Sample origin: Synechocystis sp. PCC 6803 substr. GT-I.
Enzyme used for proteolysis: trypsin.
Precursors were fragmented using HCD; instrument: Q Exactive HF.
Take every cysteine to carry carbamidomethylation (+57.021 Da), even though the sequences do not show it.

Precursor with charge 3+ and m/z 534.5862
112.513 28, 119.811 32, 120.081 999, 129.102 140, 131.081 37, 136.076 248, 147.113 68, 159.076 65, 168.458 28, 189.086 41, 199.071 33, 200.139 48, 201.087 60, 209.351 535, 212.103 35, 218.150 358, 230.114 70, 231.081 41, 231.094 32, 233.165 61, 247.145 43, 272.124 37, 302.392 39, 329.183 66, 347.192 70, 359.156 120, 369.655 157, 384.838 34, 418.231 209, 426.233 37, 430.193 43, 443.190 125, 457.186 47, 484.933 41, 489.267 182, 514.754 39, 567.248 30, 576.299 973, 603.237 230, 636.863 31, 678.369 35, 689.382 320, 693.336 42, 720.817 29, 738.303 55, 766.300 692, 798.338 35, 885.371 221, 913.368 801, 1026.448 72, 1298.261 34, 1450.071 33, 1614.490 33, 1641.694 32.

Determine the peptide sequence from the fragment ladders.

The neutral mass of the precursor (m/z 534.5862, 3+) is 1600.737 Da.

y ions: C-terminus first, starting mass water plus a proton (19.018):
y1 147.113: +128.095 = K
y2 218.150: +71.037 = A
y3 347.192: +129.042 = E
y4 418.231: +71.039 = A
y5 489.267: +71.036 = A
y6 576.299: +87.032 = S
y7 689.382: +113.083 = L/I
From the last y ion to the whole peptide (MH+): 912.36 = an unresolved gap

b ions, from the N-terminus, starting at a proton (1.007):
b(n) 603.237: +602.230 = an unresolved gap
b(n) 766.300: +163.063 = Y
b(n) 913.368: +147.068 = F
b(n) 1026.448: +113.080 = L/I

The steps fix (602.230 Da)YFLSAAEAK, where a mass stands for residues that they leave open. L is written for L/I.

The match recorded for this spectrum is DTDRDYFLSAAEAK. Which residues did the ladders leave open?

602.230: DTDRD, 602.230 by calculation
Whole peptide: calculated 1600.737 Da, measured 1600.737.

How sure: confident, 99%
Fragment ions: Imm-F = 120.081, y1-18 = 129.102, internal SA-28 = 131.081, Imm-Y = 136.076, y1 = 147.113, internal SA = 159.076, a2 = 189.086, b2-18 = 199.071, y2-18 = 200.139, internal AE = 201.087, internal SAA-18 = 212.103, y2 = 218.150, internal SAA = 230.114, internal AAE = 272.124, y3-18 = 329.183, y3 = 347.192, internal SAAE = 359.156, y4 = 418.231, b7^2 = 457.186, y5 = 489.267, y6 = 576.299, b5 = 603.237, y7 = 689.382, y12^2 = 693.336, a6 = 738.303, b6 = 766.300, a7 = 885.371, b7 = 913.368, b8 = 1026.448